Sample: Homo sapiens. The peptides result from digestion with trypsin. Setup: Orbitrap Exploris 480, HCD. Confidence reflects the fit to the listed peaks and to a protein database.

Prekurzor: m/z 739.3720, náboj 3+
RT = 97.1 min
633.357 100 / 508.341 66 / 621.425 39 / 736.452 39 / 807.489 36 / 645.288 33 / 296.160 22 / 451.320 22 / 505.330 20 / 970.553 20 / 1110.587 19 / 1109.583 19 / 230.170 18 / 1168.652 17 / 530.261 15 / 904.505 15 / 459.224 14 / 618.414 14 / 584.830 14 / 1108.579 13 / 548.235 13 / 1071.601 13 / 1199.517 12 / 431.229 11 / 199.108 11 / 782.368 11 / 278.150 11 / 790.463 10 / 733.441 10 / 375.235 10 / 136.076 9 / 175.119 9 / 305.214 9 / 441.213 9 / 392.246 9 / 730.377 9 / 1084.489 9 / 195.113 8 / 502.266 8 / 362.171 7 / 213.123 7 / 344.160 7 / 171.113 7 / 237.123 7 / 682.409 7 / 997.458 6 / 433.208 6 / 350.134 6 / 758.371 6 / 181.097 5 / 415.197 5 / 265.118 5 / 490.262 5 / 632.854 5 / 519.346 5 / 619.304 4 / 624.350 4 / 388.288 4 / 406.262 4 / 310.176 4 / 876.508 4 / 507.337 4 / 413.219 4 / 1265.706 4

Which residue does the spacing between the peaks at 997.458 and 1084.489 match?
Difference 87.031, in line with serine (S) (residue mass 87.032).

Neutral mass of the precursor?
2215.094 Da, which is the difference m/z − 1.00728 multiplied by 3.

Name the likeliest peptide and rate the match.
[TMTpro]-SLLDGNIDSSQYEDSLR, 99%

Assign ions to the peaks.
mz,ion
505.330,b2
904.505,b6
618.414,b3
1199.517,y10
782.368,y6
790.463,b5
733.441,b4
375.235,y3
136.076,imm Y
175.119,y1
305.214,intact tag
392.246,b1
1084.489,y9
237.123,y4-NH3 2+
997.458,y8
490.262,y4
619.304,y5
876.508,a6

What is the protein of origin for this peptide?
Paired amphipathic helix protein Sin3a (SIN3A, Q96ST3), residues 968 to 984.

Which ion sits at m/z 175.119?
m/z 175.119 corresponds to y1, i.e. the last residue (R), charge 1+.

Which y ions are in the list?
y1, y3, y4, y5, y6, y8, y9 and y10.

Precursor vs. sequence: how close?
m/z calculated: 739.3716. Resulting error: +0.6 ppm.